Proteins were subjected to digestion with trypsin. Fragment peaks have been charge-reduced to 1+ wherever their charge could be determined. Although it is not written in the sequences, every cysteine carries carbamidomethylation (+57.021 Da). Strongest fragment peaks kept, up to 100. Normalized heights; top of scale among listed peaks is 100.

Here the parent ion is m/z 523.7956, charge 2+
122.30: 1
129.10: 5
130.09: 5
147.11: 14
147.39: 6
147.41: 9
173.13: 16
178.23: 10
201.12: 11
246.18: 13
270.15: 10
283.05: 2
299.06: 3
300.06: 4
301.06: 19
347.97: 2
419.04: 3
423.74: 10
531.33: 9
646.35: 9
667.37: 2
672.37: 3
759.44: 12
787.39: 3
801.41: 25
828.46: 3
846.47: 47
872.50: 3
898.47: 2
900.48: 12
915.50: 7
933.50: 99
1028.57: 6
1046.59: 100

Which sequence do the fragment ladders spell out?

With m/z 523.7956 and charge 2+, the precursor has a neutral mass of 1045.577 Da.

Series: y; read from: C-terminus; start: water plus a proton (19.018):
y1 147.11: +128.09 = K
y2 246.18: +99.07 = V
y4 531.33: +285.15 = a gap consistent with E + R, or V + W
y5 646.35: +115.02 = D
y6 759.44: +113.09 = L/I
y7 846.47: +87.03 = S
y8 933.50: +87.03 = S
Gap from the last y ion to MH+: 113.08 = L/I

Start at 1.007 (a proton) and follow the b series from the N-terminus:
b2 201.12: +200.11 = a gap consistent with L/I + S, or T + V
b(n) 672.37: +471.25 = an unread stretch
b(n) 801.41: +129.04 = E
b(n) 900.48: +99.07 = V
The gap from the last b ion to the whole peptide (MH+, less water) is 128.09, which corresponds to K

From b 672.37, y 531.33 and the neutral mass: 156.11 = R

Record: peptide LSSLDREVK, matched; mass 1045.577 Da, calculated. Telling L from I takes more than these masses.

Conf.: 0.99
Fragment annotation: y(1)-H2O 129.10, y(1)-NH3 130.09, y(1) 147.11, a(2) 173.13, b(2) 201.12, y(2) 246.18, b(3)-H2O 270.15, y(7)++ 423.74, y(4) 531.33, y(5) 646.35, b(6) 672.37, y(6) 759.44, b(7) 801.41, y(7)-H2O 828.46, y(7) 846.47, b(8) 900.48, y(8)-H2O 915.50, y(8) 933.50, precursor 1046.59